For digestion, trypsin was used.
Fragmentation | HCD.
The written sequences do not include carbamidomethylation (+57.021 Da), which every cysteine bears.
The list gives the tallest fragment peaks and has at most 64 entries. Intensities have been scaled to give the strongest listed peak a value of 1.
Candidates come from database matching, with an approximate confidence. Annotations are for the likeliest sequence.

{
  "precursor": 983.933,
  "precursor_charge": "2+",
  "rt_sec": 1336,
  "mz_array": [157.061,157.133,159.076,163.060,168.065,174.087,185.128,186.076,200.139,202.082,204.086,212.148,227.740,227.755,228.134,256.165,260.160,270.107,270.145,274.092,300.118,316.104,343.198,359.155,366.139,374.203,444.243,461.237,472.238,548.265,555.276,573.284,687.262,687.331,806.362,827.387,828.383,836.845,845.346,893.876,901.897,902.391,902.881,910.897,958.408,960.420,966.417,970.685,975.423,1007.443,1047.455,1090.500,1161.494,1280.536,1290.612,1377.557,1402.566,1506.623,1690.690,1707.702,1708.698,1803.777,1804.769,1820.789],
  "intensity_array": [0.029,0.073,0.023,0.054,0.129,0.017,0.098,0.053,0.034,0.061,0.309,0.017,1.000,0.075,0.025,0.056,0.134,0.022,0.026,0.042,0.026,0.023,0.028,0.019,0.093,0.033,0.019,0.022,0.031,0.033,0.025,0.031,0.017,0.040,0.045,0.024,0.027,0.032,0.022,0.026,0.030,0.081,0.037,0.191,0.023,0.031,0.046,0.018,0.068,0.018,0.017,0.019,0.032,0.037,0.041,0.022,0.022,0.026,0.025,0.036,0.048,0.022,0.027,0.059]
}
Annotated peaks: 260.160 = y(2); 374.203 = y(3); 461.237 = y(4); 548.265 = y(5); 806.362 = y(8); 1007.443 = y(10); 1280.536 = y(13); 185.128 = b(2); 256.165 = b(3); 343.198 = b(4); 472.238 = b(5); 573.284 = b(6); 687.331 = b(7); 960.420 = b(10); 1047.455 = b(11); 1161.494 = b(12); 1506.623 = b(16); 1707.702 = b(18); 1820.789 = b(19); 902.391 = y(9)-H2O; 1377.557 = y(14)-NH3; 555.276 = b(6)-H2O; 827.387 = b(9)-H2O; 828.383 = b(9)-NH3; 1402.566 = b(15)-NH3; 1690.690 = b(18)-NH3; 1803.777 = b(19)-NH3; 157.133 = a(2); 444.243 = a(5); 975.423 = precursor-NH3++; 1708.698 = b(18) isotope; 1804.769 = b(19)-NH3 isotope
Sequence: ALASETNGTDSNGSNSSNIQ, probability 0.99
Modified residues: none
Theoretical neutral mass: 1965.8512 Da
Bond coverage: 14 of 19